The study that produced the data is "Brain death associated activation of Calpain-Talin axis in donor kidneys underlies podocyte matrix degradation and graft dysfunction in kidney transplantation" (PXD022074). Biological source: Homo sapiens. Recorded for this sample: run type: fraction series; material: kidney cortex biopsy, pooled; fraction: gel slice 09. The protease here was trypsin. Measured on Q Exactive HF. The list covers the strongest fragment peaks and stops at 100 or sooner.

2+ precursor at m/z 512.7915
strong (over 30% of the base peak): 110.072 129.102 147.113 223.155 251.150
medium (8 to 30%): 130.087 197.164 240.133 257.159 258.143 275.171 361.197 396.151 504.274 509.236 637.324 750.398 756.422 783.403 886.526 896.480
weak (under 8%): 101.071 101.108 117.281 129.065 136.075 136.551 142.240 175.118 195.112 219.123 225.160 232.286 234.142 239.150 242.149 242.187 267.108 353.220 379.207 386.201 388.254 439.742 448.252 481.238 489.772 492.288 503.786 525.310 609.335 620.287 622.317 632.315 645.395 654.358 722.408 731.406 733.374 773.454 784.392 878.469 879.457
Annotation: 147.11 -> y_1 +K, 275.17 -> y_2 +Q, 388.25 -> y_3 +L, 525.31 -> y_4 +H, 654.36 -> y_5 +E, 783.40 -> y_6 +E, 896.48 -> y_7 +L, 242.19 -> b_2 +KL, 637.32 -> b_5 +EEH, 878.47 -> b_7 +LQ, 439.74 -> b_7(2+), 129.10 -> y_1-H2O, 130.09 -> y_1-NH3, 257.16 -> y_2-H2O, 258.14 -> y_2-NH3, 879.46 -> y_7-NH3, 225.16 -> b_2-NH3, 353.22 -> b_3-H2O, 733.37 -> b_6-NH3, 101.11 -> a_1, 609.34 -> a_5, 503.79 -> precursor-H2O(2+), 504.27 -> precursor-NH3(2+), 379.21 -> int. HLQ, 396.15 -> int. EEH, 509.24 -> int. LEEH, 101.07 -> imm. Q, 110.07 -> imm. H
Peptide call: KLEEHLQK - very strong, 99%
Calculated mass: 1023.5713 Da; Matched intensity: 64%; Backbone bonds with an ion: 7 of 7; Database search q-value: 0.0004; From protein: Protein Hook homolog 2 (HOOK2, Q96ED9); Protein's organism: Homo sapiens